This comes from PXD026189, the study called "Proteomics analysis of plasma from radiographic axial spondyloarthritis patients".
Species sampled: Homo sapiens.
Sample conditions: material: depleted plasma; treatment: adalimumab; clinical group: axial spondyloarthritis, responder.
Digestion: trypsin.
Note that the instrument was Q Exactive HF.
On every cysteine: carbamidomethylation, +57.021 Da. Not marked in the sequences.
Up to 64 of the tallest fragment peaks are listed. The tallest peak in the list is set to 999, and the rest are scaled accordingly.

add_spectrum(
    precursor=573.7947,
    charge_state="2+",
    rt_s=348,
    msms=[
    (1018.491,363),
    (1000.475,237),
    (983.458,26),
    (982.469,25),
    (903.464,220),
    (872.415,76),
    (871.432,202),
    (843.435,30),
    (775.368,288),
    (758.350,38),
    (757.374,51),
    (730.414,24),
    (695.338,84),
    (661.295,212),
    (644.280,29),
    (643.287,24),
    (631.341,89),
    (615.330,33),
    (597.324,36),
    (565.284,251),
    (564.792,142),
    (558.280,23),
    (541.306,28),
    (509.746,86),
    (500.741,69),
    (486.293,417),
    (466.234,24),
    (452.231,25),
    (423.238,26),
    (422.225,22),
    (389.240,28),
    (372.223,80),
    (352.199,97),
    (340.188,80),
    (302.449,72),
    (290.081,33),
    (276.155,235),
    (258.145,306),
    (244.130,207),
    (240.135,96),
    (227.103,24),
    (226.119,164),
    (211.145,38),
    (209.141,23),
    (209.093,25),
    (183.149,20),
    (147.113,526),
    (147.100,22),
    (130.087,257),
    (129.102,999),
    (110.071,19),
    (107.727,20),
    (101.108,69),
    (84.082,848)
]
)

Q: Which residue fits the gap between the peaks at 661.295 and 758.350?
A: Observed 97.055, residue mass 97.053, matched to proline (P).

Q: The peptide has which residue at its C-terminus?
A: K, lysine.

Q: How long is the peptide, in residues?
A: It contains 9 residues.

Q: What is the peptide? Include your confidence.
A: KDKCEPLEK (confidence 99%)

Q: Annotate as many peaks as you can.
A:
84.082	K-NH3 immonium
101.108	a1
129.102	y1-H2O
130.087	y1-NH3
147.113	y1
183.149	internal PL-CO
211.145	internal PL
226.119	b2-H2O
227.103	b2-NH3
244.130	b2
258.145	y2-H2O
276.155	y2
290.081	internal CE
340.188	internal EPL
372.223	b3
389.240	y3
452.231	y7++
486.293	y4
500.741	b8++
509.746	y8++
564.792	precursor-H2O++
565.284	precursor-NH3++
597.324	y5-H2O
615.330	y5
643.287	b5-H2O
644.280	b5-NH3
661.295	b5
758.350	b6
775.368	y6
843.435	a7
871.432	b7
903.464	y7
982.469	b8-H2O
983.458	b8-NH3
1000.475	b8
1018.491	y8

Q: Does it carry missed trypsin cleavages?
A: Yes, 2; the enzyme did not cut after K1 and K3.

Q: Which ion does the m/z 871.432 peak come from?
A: The signal at m/z 871.432 corresponds to b7, namely the first 7 residues (KDKCEPL), charge 1+.